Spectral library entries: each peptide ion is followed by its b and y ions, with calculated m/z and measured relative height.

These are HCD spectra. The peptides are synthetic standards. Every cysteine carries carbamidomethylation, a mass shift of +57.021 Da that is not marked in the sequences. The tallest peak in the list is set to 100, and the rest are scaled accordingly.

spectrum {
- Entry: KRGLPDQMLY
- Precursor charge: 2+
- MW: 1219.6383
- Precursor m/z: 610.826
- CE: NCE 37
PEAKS
mass_to_charge:182.081, rel_int:58, ion:y1+ / mass_to_charge:276.684, rel_int:4, ion:b5++ / mass_to_charge:285.203, rel_int:8, ion:b2+ / mass_to_charge:295.165, rel_int:38, ion:y2+ / mass_to_charge:334.198, rel_int:15, ion:b6++ / mass_to_charge:398.227, rel_int:48, ion:b7++ / mass_to_charge:455.309, rel_int:27, ion:b4+ / mass_to_charge:463.747, rel_int:23, ion:b8++ /
mass_to_charge:520.289, rel_int:6, ion:b9++ / mass_to_charge:667.389, rel_int:88, ion:b6+ / mass_to_charge:795.447, rel_int:100, ion:b7+ / mass_to_charge:926.488, rel_int:72, ion:b8+ / mass_to_charge:1039.572, rel_int:8, ion:b9+
}

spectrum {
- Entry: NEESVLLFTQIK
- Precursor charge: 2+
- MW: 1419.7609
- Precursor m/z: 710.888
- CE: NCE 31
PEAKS
mass_to_charge:147.113, rel_int:8, ion:y1+ / mass_to_charge:244.093, rel_int:79, ion:b2+ / mass_to_charge:260.197, rel_int:10, ion:y2+ / mass_to_charge:373.135, rel_int:40, ion:b3+ / mass_to_charge:388.255, rel_int:12, ion:y3+ / mass_to_charge:460.167, rel_int:12, ion:b4+ / mass_to_charge:489.303, rel_int:39, ion:y4+ / mass_to_charge:559.236, rel_int:6, ion:b5+ /
mass_to_charge:636.372, rel_int:63, ion:y5+ / mass_to_charge:672.320, rel_int:5, ion:b6+ / mass_to_charge:749.456, rel_int:74, ion:y6+ / mass_to_charge:862.540, rel_int:100, ion:y7+ / mass_to_charge:961.608, rel_int:29, ion:y8+ / mass_to_charge:1048.640, rel_int:63, ion:y9+ / mass_to_charge:1177.683, rel_int:52, ion:y10+ / mass_to_charge:1306.725, rel_int:1, ion:y11+
}

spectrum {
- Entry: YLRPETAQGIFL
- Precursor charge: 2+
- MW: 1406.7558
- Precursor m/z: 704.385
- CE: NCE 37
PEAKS
mass_to_charge:132.102, rel_int:7, ion:y1+ / mass_to_charge:277.155, rel_int:2, ion:b2+ / mass_to_charge:279.170, rel_int:48, ion:y2+ / mass_to_charge:380.703, rel_int:2, ion:b6++ / mass_to_charge:416.222, rel_int:5, ion:b7++ / mass_to_charge:433.256, rel_int:13, ion:b3+ / mass_to_charge:480.251, rel_int:5, ion:b8++ / mass_to_charge:508.762, rel_int:13, ion:b9++ /
mass_to_charge:565.304, rel_int:1, ion:b10++ / mass_to_charge:659.351, rel_int:7, ion:b5+ / mass_to_charge:760.399, rel_int:9, ion:b6+ / mass_to_charge:831.436, rel_int:17, ion:b7+ / mass_to_charge:959.495, rel_int:15, ion:b8+ / mass_to_charge:1016.516, rel_int:100, ion:b9+ / mass_to_charge:1129.600, rel_int:26, ion:b10+ / mass_to_charge:1131.616, rel_int:2, ion:y10+ /
mass_to_charge:1276.668, rel_int:2, ion:b11+
}

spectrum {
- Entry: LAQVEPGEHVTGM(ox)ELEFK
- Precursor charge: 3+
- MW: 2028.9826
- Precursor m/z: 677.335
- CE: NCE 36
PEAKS
mass_to_charge:147.113, rel_int:73, ion:y1+ / mass_to_charge:185.128, rel_int:67, ion:b2+ / mass_to_charge:294.181, rel_int:100, ion:y2+ / mass_to_charge:313.187, rel_int:47, ion:b3+ / mass_to_charge:423.224, rel_int:12, ion:y3+ / mass_to_charge:536.308, rel_int:13, ion:y4+ / mass_to_charge:603.795, rel_int:22, ion:y10++ / mass_to_charge:665.350, rel_int:15, ion:y5+ /
mass_to_charge:745.353, rel_int:70, ion:y13++ / mass_to_charge:812.386, rel_int:10, ion:y6+ / mass_to_charge:869.407, rel_int:9, ion:y7+ / mass_to_charge:970.455, rel_int:50, ion:y8+ / mass_to_charge:1069.523, rel_int:23, ion:y9+ / mass_to_charge:1206.582, rel_int:12, ion:y10+ / mass_to_charge:1489.699, rel_int:10, ion:y13+
}

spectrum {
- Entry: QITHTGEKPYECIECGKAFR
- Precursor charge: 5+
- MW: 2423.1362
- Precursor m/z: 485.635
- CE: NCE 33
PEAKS
mass_to_charge:175.119, rel_int:28, ion:y1+ / mass_to_charge:240.632, rel_int:4, ion:b4++ / mass_to_charge:242.150, rel_int:2, ion:b2+ / mass_to_charge:261.163, rel_int:4, ion:y4++ / mass_to_charge:289.674, rel_int:15, ion:y5++ / mass_to_charge:322.187, rel_int:26, ion:y2+ / mass_to_charge:327.504, rel_int:2, ion:y8+++ / mass_to_charge:369.689, rel_int:65, ion:y6++ /
mass_to_charge:380.848, rel_int:5, ion:y9+++ / mass_to_charge:384.188, rel_int:4, ion:b7++ / mass_to_charge:393.224, rel_int:100, ion:y3+ / mass_to_charge:428.879, rel_int:2, ion:b11+++ / mass_to_charge:434.211, rel_int:39, ion:y7++ / mass_to_charge:478.216, rel_int:2, ion:y11+++ / mass_to_charge:490.753, rel_int:39, ion:y8++ / mass_to_charge:510.567, rel_int:34, ion:y12+++ /
mass_to_charge:521.319, rel_int:18, ion:y4+ / mass_to_charge:553.266, rel_int:15, ion:y13+++ / mass_to_charge:570.768, rel_int:52, ion:y9++ / mass_to_charge:578.341, rel_int:61, ion:y5+ / mass_to_charge:596.280, rel_int:2, ion:y14+++ / mass_to_charge:615.287, rel_int:18, ion:y15+++ / mass_to_charge:635.282, rel_int:31, ion:b16+++ / mass_to_charge:635.289, rel_int:31, ion:y10++ /
mass_to_charge:648.970, rel_int:37, ion:y16+++ / mass_to_charge:694.656, rel_int:3, ion:y17+++ / mass_to_charge:716.821, rel_int:19, ion:y11++ / mass_to_charge:738.372, rel_int:48, ion:y6+ / mass_to_charge:765.347, rel_int:48, ion:y12++ / mass_to_charge:767.368, rel_int:7, ion:b7+ / mass_to_charge:829.395, rel_int:3, ion:y13++ / mass_to_charge:867.414, rel_int:42, ion:y7+ /
mass_to_charge:980.498, rel_int:10, ion:y8+ / mass_to_charge:1140.529, rel_int:7, ion:y9+ / mass_to_charge:1269.571, rel_int:5, ion:y10+ / mass_to_charge:1432.635, rel_int:2, ion:y11+
}

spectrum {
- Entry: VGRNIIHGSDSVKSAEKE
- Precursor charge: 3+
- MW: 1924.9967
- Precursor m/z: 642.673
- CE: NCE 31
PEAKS
mass_to_charge:148.060, rel_int:45, ion:y1+ / mass_to_charge:276.155, rel_int:33, ion:y2+ / mass_to_charge:327.208, rel_int:4, ion:b6++ / mass_to_charge:395.738, rel_int:45, ion:b7++ / mass_to_charge:424.248, rel_int:24, ion:b8++ / mass_to_charge:467.764, rel_int:11, ion:b9++ / mass_to_charge:496.748, rel_int:10, ion:y9++ / mass_to_charge:525.278, rel_int:31, ion:b10++ /
mass_to_charge:540.325, rel_int:18, ion:b5+ / mass_to_charge:563.267, rel_int:31, ion:y5+ / mass_to_charge:568.794, rel_int:32, ion:b11++ / mass_to_charge:618.328, rel_int:12, ion:b12++ / mass_to_charge:637.305, rel_int:100, ion:y12++ / mass_to_charge:653.409, rel_int:62, ion:b6+ / mass_to_charge:682.376, rel_int:19, ion:b13++ / mass_to_charge:691.362, rel_int:10, ion:y6+ /
mass_to_charge:761.410, rel_int:14, ion:b15++ / mass_to_charge:790.468, rel_int:11, ion:b7+ / mass_to_charge:825.932, rel_int:43, ion:b16++ / mass_to_charge:877.463, rel_int:8, ion:y8+ / mass_to_charge:992.490, rel_int:19, ion:y9+ / mass_to_charge:1079.521, rel_int:6, ion:y10+ / mass_to_charge:1136.543, rel_int:31, ion:y11+ / mass_to_charge:1235.649, rel_int:4, ion:b12+
}

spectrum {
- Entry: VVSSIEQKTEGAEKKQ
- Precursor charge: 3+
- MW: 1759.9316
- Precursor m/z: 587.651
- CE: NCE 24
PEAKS
mass_to_charge:147.076, rel_int:2, ion:y1+ / mass_to_charge:199.144, rel_int:23, ion:b2+ / mass_to_charge:275.171, rel_int:1, ion:y2+ / mass_to_charge:286.176, rel_int:3, ion:b3+ / mass_to_charge:302.177, rel_int:1, ion:y5++ / mass_to_charge:330.687, rel_int:1, ion:y6++ / mass_to_charge:373.208, rel_int:1, ion:b4+ / mass_to_charge:395.209, rel_int:1, ion:y7++ /
mass_to_charge:403.266, rel_int:1, ion:y3+ / mass_to_charge:445.733, rel_int:1, ion:y8++ / mass_to_charge:486.292, rel_int:1, ion:b5+ / mass_to_charge:486.772, rel_int:1, ion:b9++ / mass_to_charge:509.780, rel_int:1, ion:y9++ / mass_to_charge:532.309, rel_int:1, ion:y4+ / mass_to_charge:551.293, rel_int:1, ion:b10++ / mass_to_charge:573.809, rel_int:2, ion:y10++ /
mass_to_charge:579.804, rel_int:1, ion:b11++ / mass_to_charge:603.346, rel_int:1, ion:y5+ / mass_to_charge:615.322, rel_int:1, ion:b12++ / mass_to_charge:615.335, rel_int:1, ion:b6+ / mass_to_charge:638.331, rel_int:8, ion:y11++ / mass_to_charge:660.367, rel_int:4, ion:y6+ / mass_to_charge:694.873, rel_int:4, ion:y12++ / mass_to_charge:738.389, rel_int:9, ion:y13++ /
mass_to_charge:743.393, rel_int:1, ion:b7+ / mass_to_charge:781.905, rel_int:100, ion:y14++ / mass_to_charge:789.410, rel_int:1, ion:y7+ / mass_to_charge:807.938, rel_int:2, ion:b15++ / mass_to_charge:831.439, rel_int:8, ion:y15++ / mass_to_charge:871.488, rel_int:1, ion:b8+ / mass_to_charge:890.458, rel_int:1, ion:y8+ / mass_to_charge:972.536, rel_int:1, ion:b9+ /
mass_to_charge:1101.579, rel_int:1, ion:b10+
}

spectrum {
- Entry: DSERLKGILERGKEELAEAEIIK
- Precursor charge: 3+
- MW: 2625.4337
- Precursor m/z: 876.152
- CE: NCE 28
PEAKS
mass_to_charge:147.113, rel_int:68, ion:y1+ / mass_to_charge:260.197, rel_int:63, ion:y2+ / mass_to_charge:373.281, rel_int:26, ion:y3+ / mass_to_charge:573.361, rel_int:23, ion:y5+ / mass_to_charge:649.365, rel_int:30, ion:b11++ / mass_to_charge:743.417, rel_int:22, ion:y13++ / mass_to_charge:773.440, rel_int:18, ion:y7+ / mass_to_charge:806.444, rel_int:16, ion:b14++ /
mass_to_charge:963.026, rel_int:15, ion:b17++ / mass_to_charge:1027.547, rel_int:53, ion:b18++ / mass_to_charge:1063.066, rel_int:11, ion:b19++ / mass_to_charge:1070.123, rel_int:13, ion:y19++ / mass_to_charge:1127.587, rel_int:100, ion:b20++ / mass_to_charge:1184.129, rel_int:94, ion:b21++ / mass_to_charge:1240.671, rel_int:33, ion:b22++
}

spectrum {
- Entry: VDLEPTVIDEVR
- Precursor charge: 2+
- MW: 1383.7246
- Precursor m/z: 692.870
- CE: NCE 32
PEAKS
mass_to_charge:175.119, rel_int:28, ion:y1+ / mass_to_charge:215.103, rel_int:13, ion:b2+ / mass_to_charge:274.187, rel_int:7, ion:y2+ / mass_to_charge:328.187, rel_int:9, ion:b3+ / mass_to_charge:403.230, rel_int:6, ion:y3+ / mass_to_charge:464.759, rel_int:14, ion:y8++ / mass_to_charge:631.341, rel_int:8, ion:y5+ / mass_to_charge:730.409, rel_int:9, ion:y6+ /
mass_to_charge:928.510, rel_int:100, ion:y8+ / mass_to_charge:1057.552, rel_int:10, ion:y9+
}